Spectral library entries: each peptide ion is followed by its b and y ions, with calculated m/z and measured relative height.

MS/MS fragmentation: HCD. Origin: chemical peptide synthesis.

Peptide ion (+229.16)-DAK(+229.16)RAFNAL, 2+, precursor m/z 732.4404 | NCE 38
203.139; 2.00 [y2]
345.197; 18.99 [b1]
346.198; 1.00 [y6++]
416.234; 4.00 [b2]
465.300; 15.00 [b4++]
500.819; 4.00 [b5++]
524.827; 2.00 [y7++]
560.345; 100.00 [y8++]
574.353; 8.00 [b6++]
631.375; 27.00 [b7++]
666.893; 16.00 [b8++]
691.389; 3.00 [y6]
773.492; 2.00 [b3]
1048.646; 2.00 [y7]
1119.684; 17.00 [y8]

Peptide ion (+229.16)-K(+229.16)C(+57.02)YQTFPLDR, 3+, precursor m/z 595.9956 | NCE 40
175.119; 100.00 [y1]
250.645; 2.00 [y4++]
290.146; 6.00 [y2]
294.218; 6.00 [b1++]
374.233; 14.00 [b2++]
403.230; 3.00 [y3]
455.765; 18.01 [b3++]
500.283; 28.00 [y4]
519.794; 42.99 [b4++]
570.318; 50.98 [b5++]
587.428; 4.00 [b1]
643.852; 21.00 [b6++]
647.351; 12.00 [y5]
692.378; 2.00 [b7++]
747.459; 2.00 [b2]
748.399; 15.00 [y6]
806.434; 12.00 [b9++]
876.457; 7.00 [y7]
1038.581; 5.00 [b4]
1039.521; 8.00 [y8]
1139.628; 3.00 [b5]
1199.551; 12.00 [y9]
1286.697; 2.00 [b6]

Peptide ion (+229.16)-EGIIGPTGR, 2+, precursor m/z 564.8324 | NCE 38
175.119; 50.98 [y1]
232.140; 11.00 [y2]
333.188; 3.00 [y3]
359.213; 46.00 [b1]
416.234; 37.01 [b2]
430.241; 12.00 [y4]
487.262; 37.01 [y5]
529.318; 100.00 [b3]
600.346; 31.01 [y6]
642.402; 54.98 [b4]
699.424; 58.01 [b5]
713.430; 6.00 [y7]
770.452; 48.00 [y8]
897.524; 9.00 [b7]
954.546; 10.00 [b8]

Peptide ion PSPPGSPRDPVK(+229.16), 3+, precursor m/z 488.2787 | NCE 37
185.092; 7.00 [b2]
376.276; 7.00 [y1]
470.793; 3.00 [y6++]
514.309; 2.00 [y7++]
542.819; 21.00 [y8++]
572.397; 15.00 [y3]
591.346; 100.00 [y9++]
639.872; 30.00 [y10++]
683.388; 15.00 [y11++]
687.424; 2.00 [y4]

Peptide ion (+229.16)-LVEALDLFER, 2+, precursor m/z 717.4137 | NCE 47
175.119; 100.00 [y1]
304.162; 12.00 [y2]
343.254; 75.98 [b1]
442.323; 37.01 [b2]
451.230; 11.00 [y3]
564.314; 91.99 [y4]
571.365; 66.02 [b3]
642.402; 56.01 [b4]
679.341; 7.00 [y5]
755.486; 12.00 [b5]
792.425; 3.00 [y6]
863.462; 13.00 [y7]
870.513; 74.02 [b6]
983.597; 3.00 [b7]
992.505; 5.00 [y8]
1091.573; 7.00 [y9]

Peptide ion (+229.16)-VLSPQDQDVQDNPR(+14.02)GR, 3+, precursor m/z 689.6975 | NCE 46
175.119; 18.01 [y1]
232.140; 26.00 [y2]
250.159; 12.00 [y4++]
307.180; 48.00 [y5++]
329.239; 73.00 [b1]
364.694; 2.00 [y6++]
428.723; 3.00 [y7++]
442.323; 64.01 [b2]
478.257; 17.00 [y8++]
499.310; 4.00 [y4]
529.355; 100.00 [b3]
599.800; 5.00 [y10++]
613.353; 9.00 [y5]
728.380; 2.00 [y6]
754.466; 6.00 [b5]
769.869; 2.00 [y13++]
856.438; 1.00 [y7]
869.493; 8.00 [b6]
955.507; 2.00 [y8]
1112.578; 4.00 [b8]

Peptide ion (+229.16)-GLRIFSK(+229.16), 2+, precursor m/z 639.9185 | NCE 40
287.192; 41.75 [b1]
376.276; 87.89 [y1]
400.276; 47.24 [b2]
408.768; 5.49 [b5++]
440.284; 16.48 [y5++]
463.308; 58.25 [y2]
496.826; 7.69 [y6++]
556.377; 76.90 [b3]
610.376; 100.00 [y3]
669.461; 8.79 [b4]
723.460; 89.01 [y4]
816.529; 8.79 [b5]
879.561; 13.18 [y5]
903.561; 36.25 [b6]

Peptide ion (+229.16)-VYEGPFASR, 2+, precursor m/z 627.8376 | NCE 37
175.119; 54.98 [y1]
262.151; 7.00 [y2]
329.239; 45.00 [b1]
333.188; 5.00 [y3]
492.302; 23.00 [b2]
577.309; 10.00 [y5]
621.345; 41.99 [b3]
634.331; 81.98 [y6]
678.366; 100.00 [b4]
763.373; 18.01 [y7]
775.419; 5.00 [b5]
922.487; 28.00 [b6]
926.437; 54.98 [y8]
993.524; 12.00 [b7]

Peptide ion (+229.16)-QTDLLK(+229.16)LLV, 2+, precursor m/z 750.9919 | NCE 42
231.170; 7.00 [y2]
358.229; 38.99 [b1]
459.276; 10.00 [b2]
574.303; 100.00 [b3]
579.368; 72.02 [b6++]
635.910; 34.01 [b7++]
687.387; 45.00 [b4]
692.452; 15.00 [b8++]
701.512; 22.00 [y4]
800.472; 40.99 [b5]
814.596; 11.00 [y5]
927.680; 15.00 [y6]
1042.707; 3.00 [y7]
1143.755; 8.00 [y8]